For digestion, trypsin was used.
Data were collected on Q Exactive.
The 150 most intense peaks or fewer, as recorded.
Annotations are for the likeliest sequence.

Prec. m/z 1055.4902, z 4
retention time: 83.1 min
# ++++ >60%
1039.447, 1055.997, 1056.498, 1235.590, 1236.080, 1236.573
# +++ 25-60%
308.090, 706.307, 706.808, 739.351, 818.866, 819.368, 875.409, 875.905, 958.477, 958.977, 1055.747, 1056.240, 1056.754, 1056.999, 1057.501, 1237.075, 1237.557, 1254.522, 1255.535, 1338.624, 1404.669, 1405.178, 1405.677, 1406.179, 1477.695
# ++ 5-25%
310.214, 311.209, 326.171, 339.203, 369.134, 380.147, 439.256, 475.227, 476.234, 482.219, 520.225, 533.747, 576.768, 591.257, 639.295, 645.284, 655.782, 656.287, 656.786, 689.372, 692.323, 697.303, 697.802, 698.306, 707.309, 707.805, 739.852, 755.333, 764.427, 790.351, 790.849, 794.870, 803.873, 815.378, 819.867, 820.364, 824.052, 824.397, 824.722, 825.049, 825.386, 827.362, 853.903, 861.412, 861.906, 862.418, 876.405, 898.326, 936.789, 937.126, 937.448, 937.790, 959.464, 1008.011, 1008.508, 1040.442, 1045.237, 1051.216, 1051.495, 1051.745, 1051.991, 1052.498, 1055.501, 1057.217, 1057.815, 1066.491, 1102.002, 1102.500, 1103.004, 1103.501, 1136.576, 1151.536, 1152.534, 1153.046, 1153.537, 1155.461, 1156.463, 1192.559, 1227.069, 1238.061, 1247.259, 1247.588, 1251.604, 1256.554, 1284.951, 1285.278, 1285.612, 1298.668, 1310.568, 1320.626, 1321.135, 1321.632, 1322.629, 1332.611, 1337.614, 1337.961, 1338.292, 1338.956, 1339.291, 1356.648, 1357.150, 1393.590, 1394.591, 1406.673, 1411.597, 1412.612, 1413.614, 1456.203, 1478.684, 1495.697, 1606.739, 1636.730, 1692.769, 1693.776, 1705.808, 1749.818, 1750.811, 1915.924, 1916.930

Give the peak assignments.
[(339.203, "int. PAGL"), (369.134, "b3"), (482.219, "b4"), (533.747, "b9^2"), (591.257, "b10^2"), (639.295, "y5"), (645.284, "b5"), (655.782, "b11^2"), (656.287, "b11^2 isotope"), (656.786, "b11^2 2nd isotope"), (692.323, "y11^2"), (697.303, "b12-18^2"), (697.802, "b12-17^2"), (698.306, "b12-17^2 isotope"), (706.307, "b12^2"), (706.808, "b12^2 isotope"), (707.309, "b12^2 2nd isotope"), (707.805, "b12^2 3rd isotope"), (790.351, "b14^2"), (790.849, "b14^2 isotope"), (815.378, "b7"), (818.866, "b15^2"), (819.368, "b15^2 isotope"), (819.867, "b15^2 2nd isotope"), (820.364, "b15^2 3rd isotope"), (824.052, "y21^3"), (875.409, "b16^2"), (875.905, "b16^2 isotope"), (876.405, "b16^2 2nd isotope"), (936.789, "y25^3"), (937.126, "y25^3 isotope"), (937.448, "y15^2"), (959.464, "b18^2"), (1051.216, "precursor-17^4"), (1066.491, "b9"), (1102.002, "y18^2"), (1102.500, "y18^2 isotope"), (1103.004, "y18^2 2nd isotope"), (1103.501, "y18^2 3rd isotope"), (1151.536, "y19^2"), (1227.069, "y21-17^2"), (1235.590, "y21^2"), (1237.557, "y10-18"), (1310.568, "b11"), (1320.626, "y23^2"), (1321.135, "y23^2 isotope"), (1321.632, "y23^2 2nd isotope"), (1337.614, "y35^3"), (1393.590, "b12-18"), (1394.591, "b12-18 isotope"), (1404.669, "y25^2"), (1405.178, "y25^2 isotope"), (1405.677, "y25^2 2nd isotope"), (1406.179, "y25^2 3rd isotope"), (1411.597, "b12"), (1412.612, "b12 isotope"), (1413.614, "b12 2nd isotope"), (1636.730, "b15"), (1749.818, "b16"), (1750.811, "y31-17^2")]

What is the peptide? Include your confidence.
AHC(+57.02)IYGLHNDETPAGLPAVAEEFVEDKDVC(+57.02)KNYEEAK
ID confidence: 0.99
Other possibilities: none